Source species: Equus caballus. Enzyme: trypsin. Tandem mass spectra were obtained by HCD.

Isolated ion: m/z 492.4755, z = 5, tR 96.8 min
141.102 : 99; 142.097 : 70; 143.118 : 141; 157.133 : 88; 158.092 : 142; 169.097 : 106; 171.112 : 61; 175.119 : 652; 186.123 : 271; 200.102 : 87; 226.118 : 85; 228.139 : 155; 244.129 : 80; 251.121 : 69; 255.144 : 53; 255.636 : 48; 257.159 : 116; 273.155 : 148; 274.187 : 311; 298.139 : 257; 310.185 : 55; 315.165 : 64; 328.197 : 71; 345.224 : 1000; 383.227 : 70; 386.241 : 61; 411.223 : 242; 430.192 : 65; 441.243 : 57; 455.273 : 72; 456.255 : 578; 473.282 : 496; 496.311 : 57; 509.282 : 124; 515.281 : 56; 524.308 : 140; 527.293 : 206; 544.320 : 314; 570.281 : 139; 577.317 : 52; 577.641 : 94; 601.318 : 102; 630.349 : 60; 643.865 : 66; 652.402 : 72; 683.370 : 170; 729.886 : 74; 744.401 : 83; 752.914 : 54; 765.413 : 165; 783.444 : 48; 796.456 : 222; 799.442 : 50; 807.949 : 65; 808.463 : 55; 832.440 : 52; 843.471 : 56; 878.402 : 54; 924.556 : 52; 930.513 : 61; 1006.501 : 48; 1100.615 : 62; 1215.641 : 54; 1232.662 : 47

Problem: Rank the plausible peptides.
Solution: SGKPAELLKMFGIDKDAIAQAVR, probability 99%

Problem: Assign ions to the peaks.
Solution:
- 141.102: int. PA-CO
- 143.118: int. GI-CO
- 158.092: y1-NH3
- 169.097: int. PA
- 171.112: int. GI
- 175.119: y1
- 186.123: int. GK
- 200.102: int. AQ
- 244.129: int. DK
- 255.144: b3-H2O
- 257.159: y2-NH3
- 273.155: b3
- 274.187: y2
- 298.139: int. PAE
- 315.165: int. KDA
- 328.197: y3-NH3
- 345.224: y3
- 411.223: int. PAEL
- 430.192: int. DKDA
- 441.243: b5
- 455.273: y4-H2O
- 456.255: y4-NH3
- 473.282: y4
- 524.308: int. PAELL
- 527.293: y5-NH3
- 544.320: y5
- 570.281: b6
- 577.641: b16+++
- 601.318: b17+++
- 630.349: b12++
- 652.402: int. PAELLK
- 683.370: b7
- 744.401: b14++
- 796.456: b8
- 799.442: b15-H2O++
- 843.471: y8
- 924.556: b9

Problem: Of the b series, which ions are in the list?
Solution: b3, b5, b6, b7, b8, b9, b12, b14, b16 and b17.